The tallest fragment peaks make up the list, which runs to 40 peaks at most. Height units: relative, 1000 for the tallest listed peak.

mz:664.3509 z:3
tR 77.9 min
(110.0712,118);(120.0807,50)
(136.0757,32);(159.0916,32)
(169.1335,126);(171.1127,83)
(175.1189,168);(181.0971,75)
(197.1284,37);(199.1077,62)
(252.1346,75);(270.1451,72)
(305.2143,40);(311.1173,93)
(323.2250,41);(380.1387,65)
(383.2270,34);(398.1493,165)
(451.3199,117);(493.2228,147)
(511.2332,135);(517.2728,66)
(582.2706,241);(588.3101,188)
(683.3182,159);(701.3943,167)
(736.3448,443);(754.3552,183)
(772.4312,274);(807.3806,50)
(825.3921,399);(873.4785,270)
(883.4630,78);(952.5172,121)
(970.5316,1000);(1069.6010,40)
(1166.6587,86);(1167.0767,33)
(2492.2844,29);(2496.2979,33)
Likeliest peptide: (ac)-MHSLATAAPVPTALAQVDR - 99%
Modifications: acetylation on the N-terminus | Formula: C86H143N25O27S | Mass error: +0.1 ppm | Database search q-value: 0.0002 | Source protein: CCR4-NOT transcription complex subunit 9 (Cnot9, Q5PQL2) | Neutral mass: 1990.031 Da
Marked peaks:
(110.0712,118) (immonium H);(120.0807,50) (?)
(136.0757,32) (?);(159.0916,32) (?)
(169.1335,126) (int(PV-CO));(171.1127,83) (int(PT-CO))
(175.1189,168) (y(1));(181.0971,75) (int(PT-H2O))
(197.1284,37) (int(PV));(199.1077,62) (int(PT))
(252.1346,75) (int(PTA-H2O));(270.1451,72) (int(PTA))
(305.2143,40) (?);(311.1173,93) (b(2))
(323.2250,41) (?);(380.1387,65) (b(3)-H2O)
(383.2270,34) (int(PTAL));(398.1493,165) (b(3))
(451.3199,117) (?);(493.2228,147) (b(4)-H2O)
(511.2332,135) (b(4));(517.2728,66) (y(4))
(582.2706,241) (b(5));(588.3101,188) (y(5))
(683.3182,159) (b(6));(701.3943,167) (y(6))
(736.3448,443) (b(7)-H2O);(754.3552,183) (b(7))
(772.4312,274) (y(7));(807.3806,50) (b(8)-H2O)
(825.3921,399) (b(8));(873.4785,270) (y(8))
(883.4630,78) (?);(952.5172,121) (y(9)-H2O)
(970.5316,1000) (y(9));(1069.6010,40) (y(10))
(1166.6587,86) (y(11));(1167.0767,33) (?)
(2492.2844,29) (?);(2496.2979,33) (?)

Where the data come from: Sample from Rattus norvegicus. Conditions of this sample: material: hippocampus; time: aged (70 weeks old at start); tmt mix: ethanol gavage and water gavage rats; fraction: 21. The digest was prepared with trypsin. Recorded on Q Exactive HF.